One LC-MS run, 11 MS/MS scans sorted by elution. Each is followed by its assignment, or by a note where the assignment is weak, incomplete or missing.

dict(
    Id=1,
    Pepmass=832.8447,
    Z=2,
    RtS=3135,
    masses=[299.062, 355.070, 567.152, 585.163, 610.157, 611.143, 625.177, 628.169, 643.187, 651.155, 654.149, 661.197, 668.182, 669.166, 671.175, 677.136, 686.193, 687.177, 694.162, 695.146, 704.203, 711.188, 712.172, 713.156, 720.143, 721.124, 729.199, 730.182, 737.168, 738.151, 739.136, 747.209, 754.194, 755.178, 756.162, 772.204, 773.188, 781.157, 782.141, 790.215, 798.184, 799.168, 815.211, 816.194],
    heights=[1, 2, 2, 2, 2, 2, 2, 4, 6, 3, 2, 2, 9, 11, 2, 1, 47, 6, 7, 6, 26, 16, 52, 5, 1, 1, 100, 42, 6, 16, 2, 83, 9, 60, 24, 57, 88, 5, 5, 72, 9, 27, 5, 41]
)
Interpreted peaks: none
Match: EGETEAEGEGEEAEAK - low, 45%

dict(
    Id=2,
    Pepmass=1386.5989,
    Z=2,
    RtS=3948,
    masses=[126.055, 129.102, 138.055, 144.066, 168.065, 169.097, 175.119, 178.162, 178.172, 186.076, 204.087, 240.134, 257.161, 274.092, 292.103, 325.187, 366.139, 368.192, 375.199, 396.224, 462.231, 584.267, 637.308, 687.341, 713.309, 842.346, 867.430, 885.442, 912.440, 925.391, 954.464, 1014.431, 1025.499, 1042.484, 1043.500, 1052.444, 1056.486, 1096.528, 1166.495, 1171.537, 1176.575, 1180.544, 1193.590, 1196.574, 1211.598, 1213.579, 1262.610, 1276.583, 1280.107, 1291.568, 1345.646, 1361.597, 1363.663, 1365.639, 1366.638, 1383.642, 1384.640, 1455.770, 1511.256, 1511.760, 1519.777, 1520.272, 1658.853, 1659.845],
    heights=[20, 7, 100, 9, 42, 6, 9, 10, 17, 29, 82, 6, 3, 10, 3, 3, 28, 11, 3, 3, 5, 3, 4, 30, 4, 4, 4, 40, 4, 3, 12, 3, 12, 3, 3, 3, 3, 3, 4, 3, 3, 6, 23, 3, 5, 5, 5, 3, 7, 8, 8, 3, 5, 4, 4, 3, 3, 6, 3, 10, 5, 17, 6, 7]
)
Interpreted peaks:
- y1 +R, 175.119
- y3 +AE, 375.199
- y4 +S, 462.231
- y6 +PQ, 687.341
- y8 +PT, 885.442
- y9 +S[Phospho], 1052.444
- y12 +PAA, 1291.568
- b9, 912.440
- b12 +ETA, 1213.579
- y8-H2O, 867.430
- y9-H3PO4, 954.464
- y10-H3PO4, 1025.499
- y11-H3PO4, 1096.528
- y12-H3PO4, 1193.590
- b14-H3PO4, 1383.642
- int. PAA, 240.134
- int. PAAQ, 368.192
- int. PAAQSE, 584.267
- b14-H3PO4 13C, 1384.640
Match: AKPAAQSEEETATS[Phospho]PAAS[Phospho]PTPQSAER - medium, 65% / AKPAAQSEEETAT[Phospho]SPAAS[Phospho]PTPQSAER - very low, 20%

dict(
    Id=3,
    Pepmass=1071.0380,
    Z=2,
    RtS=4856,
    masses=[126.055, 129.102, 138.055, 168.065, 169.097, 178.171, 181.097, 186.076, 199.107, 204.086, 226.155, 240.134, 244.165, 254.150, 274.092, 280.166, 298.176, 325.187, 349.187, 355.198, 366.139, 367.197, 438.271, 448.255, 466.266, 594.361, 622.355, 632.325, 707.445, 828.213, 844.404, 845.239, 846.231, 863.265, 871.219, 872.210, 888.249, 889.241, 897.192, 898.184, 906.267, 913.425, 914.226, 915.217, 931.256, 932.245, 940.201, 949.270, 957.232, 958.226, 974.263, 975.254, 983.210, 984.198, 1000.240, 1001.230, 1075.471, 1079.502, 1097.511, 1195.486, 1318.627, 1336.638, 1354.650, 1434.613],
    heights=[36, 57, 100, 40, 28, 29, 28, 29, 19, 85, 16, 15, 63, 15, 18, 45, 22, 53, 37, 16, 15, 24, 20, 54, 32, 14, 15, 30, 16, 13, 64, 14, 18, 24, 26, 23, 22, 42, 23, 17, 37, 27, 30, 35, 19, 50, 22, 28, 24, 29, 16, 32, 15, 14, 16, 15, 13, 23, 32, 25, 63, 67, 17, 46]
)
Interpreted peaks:
- y2 +PK, 244.165
- y6, 632.325
- y8 +PD, 844.404
- y11 +PSS[Phospho], 1195.486
- y14 +PAA, 1434.613
- b7, 707.445
- y1-H2O, 129.102
- y2-H2O, 226.155
- y3-H2O, 355.198
- y9-H3PO4, 913.425
- y11-H3PO4, 1097.511
- y14-H3PO4, 1336.638
Match: LKPAPTVPAAPSS[Phospho]PDATSEPK - medium, 80% / LKPAPTVPAAPS[Phospho]SPDATSEPK - very low, 5%

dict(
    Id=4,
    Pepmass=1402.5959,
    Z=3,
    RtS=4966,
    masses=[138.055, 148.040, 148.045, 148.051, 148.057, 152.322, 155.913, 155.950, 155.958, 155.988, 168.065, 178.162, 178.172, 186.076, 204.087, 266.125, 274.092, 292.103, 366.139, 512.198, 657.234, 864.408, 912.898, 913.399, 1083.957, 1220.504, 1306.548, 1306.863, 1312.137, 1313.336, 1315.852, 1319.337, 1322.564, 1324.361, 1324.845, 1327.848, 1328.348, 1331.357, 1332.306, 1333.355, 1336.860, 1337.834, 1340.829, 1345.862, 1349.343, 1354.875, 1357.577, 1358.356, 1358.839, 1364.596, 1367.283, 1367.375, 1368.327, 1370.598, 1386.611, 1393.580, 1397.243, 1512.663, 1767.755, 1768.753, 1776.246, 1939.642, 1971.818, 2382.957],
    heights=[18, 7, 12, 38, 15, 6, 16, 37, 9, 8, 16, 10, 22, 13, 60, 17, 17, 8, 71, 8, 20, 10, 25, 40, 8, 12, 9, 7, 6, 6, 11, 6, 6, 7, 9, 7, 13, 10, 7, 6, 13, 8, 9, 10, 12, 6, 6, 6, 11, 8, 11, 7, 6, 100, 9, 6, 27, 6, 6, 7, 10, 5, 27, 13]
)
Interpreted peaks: none
Match: no peptide assigned

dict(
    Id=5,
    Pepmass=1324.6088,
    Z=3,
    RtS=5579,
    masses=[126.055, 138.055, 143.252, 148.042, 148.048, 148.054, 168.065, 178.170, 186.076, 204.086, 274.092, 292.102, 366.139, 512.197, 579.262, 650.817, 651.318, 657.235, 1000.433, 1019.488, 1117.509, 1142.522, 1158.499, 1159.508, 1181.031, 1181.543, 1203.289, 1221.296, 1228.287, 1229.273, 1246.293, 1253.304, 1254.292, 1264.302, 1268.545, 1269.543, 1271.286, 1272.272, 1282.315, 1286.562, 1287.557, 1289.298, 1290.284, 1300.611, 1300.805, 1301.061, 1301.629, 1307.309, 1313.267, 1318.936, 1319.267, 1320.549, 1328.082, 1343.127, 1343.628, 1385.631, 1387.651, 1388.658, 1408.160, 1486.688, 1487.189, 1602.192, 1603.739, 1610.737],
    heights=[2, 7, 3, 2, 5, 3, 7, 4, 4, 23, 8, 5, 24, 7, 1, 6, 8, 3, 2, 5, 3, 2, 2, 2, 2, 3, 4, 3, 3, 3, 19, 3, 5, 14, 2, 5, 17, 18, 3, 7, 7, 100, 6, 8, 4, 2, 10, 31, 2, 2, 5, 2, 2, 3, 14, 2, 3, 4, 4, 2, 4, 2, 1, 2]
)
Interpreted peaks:
- y5, 579.262
- y9, 1019.488
- y12^2+ +PPS, 650.817
- y13 +S, 1387.651
- y22^2+, 1181.031
- y25^2+ +PQV, 1343.127
- b9, 1000.433
- b11 +GT, 1158.499
- b12 +Q, 1286.562
- b15 +PQV, 1610.737
- b12-H2O, 1268.545
- b12-NH3, 1269.543
- y12^2+ 13C, 651.318
- b11 13C, 1159.508
- y22^2+ 13C, 1181.543
- b12 13C, 1287.557
- y25^2+ 13C, 1343.628
- y13 13C, 1388.658
Match: NIQQDNSEAGTQPQVQTDGQQTSQSPPSPELTSEESK isolated at M+1 - low, 45% / NIQQDNSEAGTQPQVQTDGQQTSQ[Deamidated]SPPSPELTSEESK - very low, 10%

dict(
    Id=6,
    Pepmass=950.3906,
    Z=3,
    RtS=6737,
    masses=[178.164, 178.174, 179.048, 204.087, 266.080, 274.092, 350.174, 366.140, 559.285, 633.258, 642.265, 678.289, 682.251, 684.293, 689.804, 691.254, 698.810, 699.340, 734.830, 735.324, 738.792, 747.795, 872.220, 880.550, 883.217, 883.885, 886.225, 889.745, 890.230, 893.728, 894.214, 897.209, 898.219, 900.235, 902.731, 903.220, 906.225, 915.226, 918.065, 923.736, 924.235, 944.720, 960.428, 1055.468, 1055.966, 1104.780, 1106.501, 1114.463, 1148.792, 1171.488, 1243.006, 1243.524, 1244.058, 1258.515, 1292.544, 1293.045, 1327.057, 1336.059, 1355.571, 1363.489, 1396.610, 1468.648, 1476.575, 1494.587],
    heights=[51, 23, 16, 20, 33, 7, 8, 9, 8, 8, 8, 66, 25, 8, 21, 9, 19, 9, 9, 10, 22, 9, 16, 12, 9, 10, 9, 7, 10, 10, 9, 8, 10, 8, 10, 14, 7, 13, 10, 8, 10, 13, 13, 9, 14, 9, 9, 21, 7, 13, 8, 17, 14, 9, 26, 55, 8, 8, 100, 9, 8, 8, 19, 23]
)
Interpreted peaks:
- y1 +C[Carbamidomethyl], 179.048
- y2 +S, 266.080
- y10, 1114.463
- y11 +G, 1171.488
- y12 +S, 1258.515
- y13 +P, 1355.571
- y13^2+, 678.289
- y14 +L, 1468.648
- y14^2+, 734.830
- b12^2+, 691.254
- b13 +L, 1494.587
- b13^2+, 747.795
- b23^2+, 1243.006
- b24^2+ +V, 1292.544
- b25^2+ +S, 1336.059
- b6-H3PO4, 735.324
- b12-H2O, 1363.489
- b12-H3PO4^2+, 642.265
- b12-H2O^2+, 682.251
- b13-H3PO4, 1396.610
- b13-H2O, 1476.575
- b13-H3PO4^2+, 698.810
- b13-H2O^2+, 738.792
- b25-H2O^2+, 1327.057
- precursor-NH3^3+, 944.720
- b24^2+ 13C, 1293.045
Match: S[Phospho]RTLS[Phospho]QSSESGTLPSGPPGHTMEVSC[Carbamidomethyl] - very low, 20% / S[Phospho]RT[Phospho]LSQSSESGTLPSGPPGHTMEVSC[Carbamidomethyl] - very low, 10% / SRT[Phospho]LS[Phospho]QSSESGTLPSGPPGHTMEVSC[Carbamidomethyl] - very low, 10% / SRTLS[Phospho]QS[Phospho]SESGTLPSGPPGHTMEVSC[Carbamidomethyl] - very low, 5%

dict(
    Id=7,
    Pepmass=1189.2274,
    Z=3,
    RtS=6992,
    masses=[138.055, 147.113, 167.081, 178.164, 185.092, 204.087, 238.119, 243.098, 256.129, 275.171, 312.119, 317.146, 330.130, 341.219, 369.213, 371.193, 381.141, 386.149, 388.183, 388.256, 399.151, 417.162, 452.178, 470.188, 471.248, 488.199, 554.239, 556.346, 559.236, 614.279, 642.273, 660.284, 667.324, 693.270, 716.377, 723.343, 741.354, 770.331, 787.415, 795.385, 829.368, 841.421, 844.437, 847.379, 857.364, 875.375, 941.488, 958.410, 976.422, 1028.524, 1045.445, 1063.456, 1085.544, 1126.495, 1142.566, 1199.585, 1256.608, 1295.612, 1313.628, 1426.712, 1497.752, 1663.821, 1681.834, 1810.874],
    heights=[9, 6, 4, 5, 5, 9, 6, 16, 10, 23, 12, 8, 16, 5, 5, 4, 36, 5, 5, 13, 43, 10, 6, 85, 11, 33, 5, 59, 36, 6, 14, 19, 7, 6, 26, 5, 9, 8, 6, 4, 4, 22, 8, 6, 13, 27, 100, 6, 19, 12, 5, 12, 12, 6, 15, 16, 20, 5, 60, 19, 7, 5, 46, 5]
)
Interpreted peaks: none
Match: unidentified

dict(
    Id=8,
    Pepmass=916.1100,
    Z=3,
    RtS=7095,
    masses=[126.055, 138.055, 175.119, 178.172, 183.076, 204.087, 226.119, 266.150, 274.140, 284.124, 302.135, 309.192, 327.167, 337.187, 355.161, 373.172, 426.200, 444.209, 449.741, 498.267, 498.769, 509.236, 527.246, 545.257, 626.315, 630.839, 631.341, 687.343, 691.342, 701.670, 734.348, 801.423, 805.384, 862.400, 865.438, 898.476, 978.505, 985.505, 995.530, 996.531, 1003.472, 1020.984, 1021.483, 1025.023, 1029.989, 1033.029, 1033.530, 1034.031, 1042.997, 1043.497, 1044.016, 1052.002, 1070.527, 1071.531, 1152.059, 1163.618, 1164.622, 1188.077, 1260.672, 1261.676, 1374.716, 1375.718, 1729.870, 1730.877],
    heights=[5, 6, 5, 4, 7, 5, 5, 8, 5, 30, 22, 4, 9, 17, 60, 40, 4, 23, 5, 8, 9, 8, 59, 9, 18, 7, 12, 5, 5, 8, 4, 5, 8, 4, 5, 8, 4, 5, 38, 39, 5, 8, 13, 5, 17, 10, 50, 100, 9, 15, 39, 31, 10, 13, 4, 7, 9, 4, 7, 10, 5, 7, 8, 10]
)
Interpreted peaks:
- y1 +R, 175.119
- y7, 801.423
- y8 +P, 898.476
- y8^2+, 449.741
- y9 +P, 995.530
- y9^2+, 498.267
- y11 +PA, 1163.618
- y12 +P, 1260.672
- y12^2+, 630.839
- y14 +GG, 1374.716
- y22^2+, 1033.029
- y6-NH3, 687.343
- y9-NH3, 978.505
- y9^2+ 13C, 498.769
- y9 13C, 996.531
- y11 13C, 1164.622
- y12 13C, 1261.676
- y14 13C, 1375.718
Match: S[Phospho]ATAATVPPAAPAGEGGPPAPPPNLTSNR - medium, 70% / SAT[Phospho]AATVPPAAPAGEGGPPAPPPNLTSNR - very low, 10% / SATAAT[Phospho]VPPAAPAGEGGPPAPPPNLTSNR - very low, 5%

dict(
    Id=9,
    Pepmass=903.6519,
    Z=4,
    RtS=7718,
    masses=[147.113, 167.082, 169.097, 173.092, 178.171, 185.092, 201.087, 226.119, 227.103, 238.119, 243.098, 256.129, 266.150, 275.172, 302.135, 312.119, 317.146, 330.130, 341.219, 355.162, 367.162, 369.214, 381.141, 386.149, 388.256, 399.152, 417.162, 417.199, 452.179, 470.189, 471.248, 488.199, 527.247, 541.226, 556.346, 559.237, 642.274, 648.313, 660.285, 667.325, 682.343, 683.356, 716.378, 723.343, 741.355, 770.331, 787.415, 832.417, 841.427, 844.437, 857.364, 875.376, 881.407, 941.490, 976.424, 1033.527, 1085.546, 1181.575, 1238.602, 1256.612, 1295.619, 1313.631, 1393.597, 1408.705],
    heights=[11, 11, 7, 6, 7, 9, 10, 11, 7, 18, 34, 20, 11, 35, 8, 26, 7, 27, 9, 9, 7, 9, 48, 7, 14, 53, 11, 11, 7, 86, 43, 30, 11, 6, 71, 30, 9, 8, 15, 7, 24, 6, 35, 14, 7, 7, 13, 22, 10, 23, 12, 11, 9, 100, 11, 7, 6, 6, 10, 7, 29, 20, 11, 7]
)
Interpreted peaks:
- y6, 770.331
- y7 +S, 857.364
- b2 +SP, 185.092
- b5 +DTS, 488.199
- b6 +A, 559.237
- b2-H2O, 167.082
- b5-H2O, 470.189
- b6-H2O, 541.226
Match: SPDTSAYC[Carbamidomethyl]YETMEKITKTPQASTYSYETSDR isolated at M+1 - low, 55%

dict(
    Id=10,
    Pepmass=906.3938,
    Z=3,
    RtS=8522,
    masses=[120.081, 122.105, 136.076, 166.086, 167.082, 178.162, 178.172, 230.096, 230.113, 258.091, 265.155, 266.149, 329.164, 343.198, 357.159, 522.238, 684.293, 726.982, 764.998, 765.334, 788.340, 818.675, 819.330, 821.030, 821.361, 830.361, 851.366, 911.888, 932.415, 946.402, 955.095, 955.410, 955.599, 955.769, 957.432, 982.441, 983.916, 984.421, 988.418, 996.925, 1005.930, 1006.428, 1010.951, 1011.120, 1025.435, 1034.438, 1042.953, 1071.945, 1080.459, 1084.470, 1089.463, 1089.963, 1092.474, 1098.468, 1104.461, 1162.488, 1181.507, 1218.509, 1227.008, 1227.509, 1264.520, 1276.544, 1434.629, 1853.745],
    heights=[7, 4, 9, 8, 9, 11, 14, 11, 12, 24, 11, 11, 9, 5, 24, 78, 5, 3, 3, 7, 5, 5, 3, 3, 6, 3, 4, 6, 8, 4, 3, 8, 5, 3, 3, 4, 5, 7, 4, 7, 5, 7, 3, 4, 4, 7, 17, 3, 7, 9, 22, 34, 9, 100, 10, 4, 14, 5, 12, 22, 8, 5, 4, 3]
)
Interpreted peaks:
- y1 +F, 166.086
- y2 +V, 265.155
- y4 +PC[Carbamidomethyl], 522.238
- b2 +TQ, 230.113
- b3 +L, 343.198
- b8, 819.330
- b9 +I, 932.415
- b11 +GD, 1104.461
- b16^2+, 830.361
- b17^2+ +Y, 911.888
- b18^2+ +S, 955.410
- b19^2+ +T, 1005.930
- b20^2+ +G, 1034.438
- b21^2+ +Q, 1098.468
- b23^2+ +PC[Carbamidomethyl], 1227.008
- b24^2+ +V, 1276.544
- b18-H2O^2+, 946.402
- b19-H2O^2+, 996.925
- b20-H2O^2+, 1025.435
- b21-H2O^2+, 1089.463
- b21-NH3^2+, 1089.963
- int. PC[Carbamidomethyl]-CO, 230.096
- int. PC[Carbamidomethyl], 258.091
- int. PC[Carbamidomethyl]V, 357.159
- imm. F, 120.081
- imm. Y, 136.076
- b19^2+ 13C, 1006.428
- b23^2+ 13C, 1227.509
Match: TQLGDC[Carbamidomethyl]SGIGDPTHYGYSTGQPC[Carbamidomethyl]VF - high, 99%

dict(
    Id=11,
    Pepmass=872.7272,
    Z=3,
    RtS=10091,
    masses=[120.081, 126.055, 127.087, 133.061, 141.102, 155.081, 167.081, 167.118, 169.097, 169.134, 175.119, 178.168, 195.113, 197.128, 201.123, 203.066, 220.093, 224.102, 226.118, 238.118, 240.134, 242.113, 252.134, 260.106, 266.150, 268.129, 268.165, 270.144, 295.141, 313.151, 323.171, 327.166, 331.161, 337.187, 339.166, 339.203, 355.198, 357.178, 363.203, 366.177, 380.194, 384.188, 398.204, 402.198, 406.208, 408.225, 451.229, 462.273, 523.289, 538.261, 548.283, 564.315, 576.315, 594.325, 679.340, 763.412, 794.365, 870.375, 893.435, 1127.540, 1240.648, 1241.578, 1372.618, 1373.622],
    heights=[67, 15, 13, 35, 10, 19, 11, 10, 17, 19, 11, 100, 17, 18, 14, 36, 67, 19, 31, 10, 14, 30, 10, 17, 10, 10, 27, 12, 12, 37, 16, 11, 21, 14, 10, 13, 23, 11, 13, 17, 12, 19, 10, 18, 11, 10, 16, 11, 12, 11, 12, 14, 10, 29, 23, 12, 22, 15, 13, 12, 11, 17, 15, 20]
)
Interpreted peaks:
- y1 +N, 133.061
- y2 +S, 220.093
- b4, 331.161
- b5 +A, 402.198
- y2-NH3, 203.066
- b3-H2O, 242.113
- b4-H2O, 313.151
- b5-H2O, 384.188
- b14-H2O, 1241.578
- int. AAP, 240.134
- int. APV, 268.165
- int. ASPA, 327.166
- int. PAAP, 337.187
- int. AAPV, 339.203
- int. PVAS, 355.198
- int. PVASPA, 523.289
- imm. F, 120.081
Match: ASTAAPVASPAAPS[Phospho]PGSSGGGGFFSSLSN - very low, 20% / ASTAAPVASPAAPSPGSSGGGGFFS[Phospho]SLSN - very low, 15% / ASTAAPVAS[Phospho]PAAPSPGSSGGGGFFSSLSN - very low, 10% / ASTAAPVASPAAPSPGSSGGGGFFSS[Phospho]LSN - very low, 5%

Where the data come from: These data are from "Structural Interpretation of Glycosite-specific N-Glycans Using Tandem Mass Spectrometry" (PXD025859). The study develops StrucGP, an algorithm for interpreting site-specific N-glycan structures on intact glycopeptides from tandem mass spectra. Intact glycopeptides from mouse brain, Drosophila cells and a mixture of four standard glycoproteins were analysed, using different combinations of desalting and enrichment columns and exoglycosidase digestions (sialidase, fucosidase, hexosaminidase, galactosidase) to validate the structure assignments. Proteins reduced (DTT), alkylated (iodoacetamide), trypsin digested twice, desalted on C18/HLB; intact glycopeptides enriched by Oasis MAX and/or ZIC-HILIC in different orders; some treated with exoglycosidases; LC-MS/MS on Orbitrap Fusion Lumos with stepped collision energy. Digestion of the proteins employed trypsin. Note that the data were acquired on Orbitrap Fusion Lumos with HCD fragmentation.